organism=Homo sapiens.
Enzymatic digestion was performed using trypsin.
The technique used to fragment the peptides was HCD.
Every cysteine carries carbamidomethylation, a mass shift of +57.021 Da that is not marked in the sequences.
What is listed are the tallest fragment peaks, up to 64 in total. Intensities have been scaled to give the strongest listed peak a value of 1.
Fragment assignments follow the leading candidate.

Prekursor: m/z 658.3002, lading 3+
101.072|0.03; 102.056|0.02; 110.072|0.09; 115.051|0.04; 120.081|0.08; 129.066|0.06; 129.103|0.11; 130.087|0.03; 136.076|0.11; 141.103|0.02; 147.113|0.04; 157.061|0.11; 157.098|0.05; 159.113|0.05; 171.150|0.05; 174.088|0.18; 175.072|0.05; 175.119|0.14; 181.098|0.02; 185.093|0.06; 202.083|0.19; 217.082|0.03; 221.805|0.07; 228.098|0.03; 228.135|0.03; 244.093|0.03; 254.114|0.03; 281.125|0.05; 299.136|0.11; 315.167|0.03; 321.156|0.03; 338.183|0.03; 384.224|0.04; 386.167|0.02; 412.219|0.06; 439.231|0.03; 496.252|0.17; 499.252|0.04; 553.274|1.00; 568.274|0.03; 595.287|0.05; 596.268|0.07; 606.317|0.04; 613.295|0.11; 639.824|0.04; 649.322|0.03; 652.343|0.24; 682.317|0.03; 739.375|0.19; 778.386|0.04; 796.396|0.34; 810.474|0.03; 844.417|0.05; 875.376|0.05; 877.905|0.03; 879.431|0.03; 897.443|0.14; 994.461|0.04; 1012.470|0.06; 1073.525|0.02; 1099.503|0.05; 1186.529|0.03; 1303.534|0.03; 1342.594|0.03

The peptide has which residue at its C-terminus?
R, that is, arginine.

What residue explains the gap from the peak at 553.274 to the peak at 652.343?
Taking the difference yields 99.069, in agreement with valine (V), residue mass 99.068.

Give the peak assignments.
115.051 int GG | 129.103 int VG-28 | 136.076 imm(Y) | 157.061 int SS-18 | 157.098 int VG | 174.088 a2 | 175.072 int SS | 175.119 y1 | 185.093 int SP | 202.083 b2 | 217.082 int DT | 228.135 int NL | 281.125 b3-18 | 299.136 b3 | 315.167 int SNL | 321.156 y2-17 | 338.183 y2 | 386.167 b4 | 412.219 int PSNL | 439.231 y3 | 496.252 y4 | 499.252 int PSNLS | 553.274 y5 | 595.287 b6-18 | 596.268 b6-17 | 613.295 b6 | 652.343 y6 | 682.317 b7-18 | 739.375 y7 | 778.386 y8-18 | 796.396 y8 | 877.905 y18-17^2 | 879.431 y9-18 | 897.443 y9 | 994.461 y10-18 | 1012.470 y10 | 1099.503 y11 | 1186.529 y12 | 1303.534 b14-18 | 1342.594 y14-18

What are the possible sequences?
NSPSNLSSSSDTGSVGGTYR
Estimated probability: 99%
Not ruled out: none

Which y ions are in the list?
y1, y2, y3, y4, y5, y6, y7, y8, y9, y10, y11 and y12.

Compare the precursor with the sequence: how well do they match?
The calculated m/z comes out at 658.2996, for an error of +0.9 ppm.

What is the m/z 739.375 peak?
The peak at m/z 739.375 comes from y7, that is, the last 7 residues (SVGGTYR), charge 1+.